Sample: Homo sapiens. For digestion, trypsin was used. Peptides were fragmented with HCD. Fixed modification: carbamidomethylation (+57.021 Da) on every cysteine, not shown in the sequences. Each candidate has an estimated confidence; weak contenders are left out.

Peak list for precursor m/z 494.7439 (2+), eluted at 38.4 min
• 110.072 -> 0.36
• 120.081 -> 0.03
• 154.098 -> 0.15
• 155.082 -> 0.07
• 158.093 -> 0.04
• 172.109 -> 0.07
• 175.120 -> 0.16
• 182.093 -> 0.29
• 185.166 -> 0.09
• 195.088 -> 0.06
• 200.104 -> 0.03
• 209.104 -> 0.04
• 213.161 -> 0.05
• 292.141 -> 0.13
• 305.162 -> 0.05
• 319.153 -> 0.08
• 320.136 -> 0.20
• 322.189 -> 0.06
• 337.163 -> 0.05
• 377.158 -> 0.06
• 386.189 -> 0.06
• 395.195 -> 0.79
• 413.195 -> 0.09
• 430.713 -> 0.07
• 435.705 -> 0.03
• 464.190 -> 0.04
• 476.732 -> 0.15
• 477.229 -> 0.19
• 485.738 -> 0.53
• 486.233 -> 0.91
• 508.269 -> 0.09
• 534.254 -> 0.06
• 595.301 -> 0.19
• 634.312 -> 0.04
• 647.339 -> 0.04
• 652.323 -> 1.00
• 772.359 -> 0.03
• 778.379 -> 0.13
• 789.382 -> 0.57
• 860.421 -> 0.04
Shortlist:
  QAHGSWFR (high, 99%)
Chemical formula: C45H61N15O11
Precursor mass error: +5.8 ppm
Backbone bonds with an ion: 7 of 7
Source protein: Ectonucleoside triphosphate diphosphohydrolase 7 (ENTPD7, Q9NQZ7)
Taxon: Homo sapiens
Measured neutral mass: 987.473 Da
Peak labels: {"imm H": 110.072, "imm F": 120.081, "y1-NH3": 158.093, "a2": 172.109, "y1": 175.120, "b2-H2O": 182.093, "int HG": 195.088, "b2": 200.104, "int AH": 209.104, "y2-NH3": 305.162, "b3-H2O": 319.153, "b3-NH3": 320.136, "y2": 322.189, "b3": 337.163, "b4-NH3": 377.158, "y6-H2O(2+)": 386.189, "y6(2+)": 395.195, "y7(2+)": 430.713, "b5-NH3": 464.190, "precursor-H2O(2+)": 485.738, "precursor-NH3(2+)": 486.233, "y3": 508.269, "y4": 595.301, "y5-H2O": 634.312, "y5": 652.323, "y6-NH3": 772.359, "y6": 789.382, "y7": 860.421}